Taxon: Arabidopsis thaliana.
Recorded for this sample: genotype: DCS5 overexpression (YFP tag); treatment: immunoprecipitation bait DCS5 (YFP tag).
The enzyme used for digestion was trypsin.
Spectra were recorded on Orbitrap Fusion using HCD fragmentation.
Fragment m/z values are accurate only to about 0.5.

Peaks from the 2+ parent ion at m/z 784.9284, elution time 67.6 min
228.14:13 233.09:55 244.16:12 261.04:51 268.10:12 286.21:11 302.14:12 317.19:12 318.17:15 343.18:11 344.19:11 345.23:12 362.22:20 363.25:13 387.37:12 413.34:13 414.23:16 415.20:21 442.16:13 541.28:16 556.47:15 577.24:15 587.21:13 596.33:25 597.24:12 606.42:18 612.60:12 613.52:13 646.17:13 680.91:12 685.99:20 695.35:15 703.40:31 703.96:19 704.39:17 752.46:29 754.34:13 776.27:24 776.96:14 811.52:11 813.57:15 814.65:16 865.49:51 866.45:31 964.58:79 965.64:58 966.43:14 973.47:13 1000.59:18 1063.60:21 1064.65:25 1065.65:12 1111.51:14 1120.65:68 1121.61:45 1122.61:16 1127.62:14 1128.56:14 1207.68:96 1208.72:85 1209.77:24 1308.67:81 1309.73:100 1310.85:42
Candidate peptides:
- YPTSGVVLRPGFIY (confidence 0.99)
Modified residues: none
Bond coverage: 10 of 13
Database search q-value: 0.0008
Measured neutral mass: 1567.842 Da
Cleavage: one end was not made by the enzyme
What each peak is: 233.09: a2, 261.04: b2, 344.19: b3-H2O, 362.22: b3, 442.16: y3, 577.24: a6, 587.21: b6-H2O, 596.33: y5, 597.24: y5 M+1, 703.40: y13 2+, 752.46: y6, 865.49: y7, 866.45: y7 M+1, 964.58: y8, 965.64: y8 M+1, 973.47: b9, 1063.60: y9, 1120.65: y10, 1121.61: y10 M+1, 1127.62: b11, 1207.68: y11, 1208.72: y11 M+1, 1308.67: y12